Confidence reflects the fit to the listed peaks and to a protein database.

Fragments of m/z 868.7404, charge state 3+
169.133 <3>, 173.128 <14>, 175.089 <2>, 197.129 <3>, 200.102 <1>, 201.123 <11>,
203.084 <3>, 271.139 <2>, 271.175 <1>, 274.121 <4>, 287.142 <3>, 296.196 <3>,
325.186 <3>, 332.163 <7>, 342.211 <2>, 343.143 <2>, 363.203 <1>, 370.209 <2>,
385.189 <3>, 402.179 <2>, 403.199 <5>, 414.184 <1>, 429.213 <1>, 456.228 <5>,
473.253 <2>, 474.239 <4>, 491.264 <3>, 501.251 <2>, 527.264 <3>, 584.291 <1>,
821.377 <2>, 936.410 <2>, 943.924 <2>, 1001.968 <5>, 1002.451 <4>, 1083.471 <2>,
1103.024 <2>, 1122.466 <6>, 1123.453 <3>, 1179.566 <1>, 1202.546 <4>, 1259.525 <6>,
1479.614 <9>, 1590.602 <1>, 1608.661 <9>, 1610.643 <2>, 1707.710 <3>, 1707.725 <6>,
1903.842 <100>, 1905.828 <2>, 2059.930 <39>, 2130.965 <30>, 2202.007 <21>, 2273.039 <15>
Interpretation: SIMAAAGVPVVEGYHGEDQSDQCLK
Confidence: 99%
Mass error: -0.1 ppm
Share of listed intensity explained: 90%
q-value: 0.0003
Order not fixed by the main ion series: S1-I2, P9-V10, G13-Y14, G16-E17, Q19-D21, C23-K25
Annotated peaks: internal VP-CO = 169.13 | a2 = 173.13 | internal MA-CO = 175.09 | internal VP = 197.13 | internal AAG = 200.10 | b2 = 201.12 | internal MA = 203.08 | internal AAAG = 271.14 | internal MAA = 274.12 | internal VPV = 296.20 | internal AGVP = 325.19 | b3 = 332.16 | y3 = 363.20 | b4-H2O = 385.19 | b4 = 403.20 | b5-H2O = 456.23 | y4-H2O = 473.25 | b5 = 474.24 | y4 = 491.26 | b6-H2O = 527.26 | b7-H2O = 584.29 | y7 = 821.38 | y8 = 936.41 | y18²⁺ = 1001.97 | y10 = 1122.47 | y23²⁺ = 1202.55 | y11 = 1259.53 | y13 = 1479.61 | y14 = 1608.66 | y15 = 1707.73 | y17 = 1903.84 | y19 = 2059.93 | y20 = 2130.97 | y21 = 2202.01 | y22 = 2273.04

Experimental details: The biological source of the sample is Homo sapiens. Sample conditions: strain: HCT116; material: cells; treatment: doxorubicin and biotin; dose: doxorubicin 1 µM; biotin 50 µM; time: 24 h; medium: McCoy's 5A with dialyzed FBS; extract: streptavidin enrichment of biotinylated proteins. Proteolysis was carried out with trypsin. For these measurements the instrument was Q Exactive. The software merged each recognised isotope cluster into one peak at charge 1.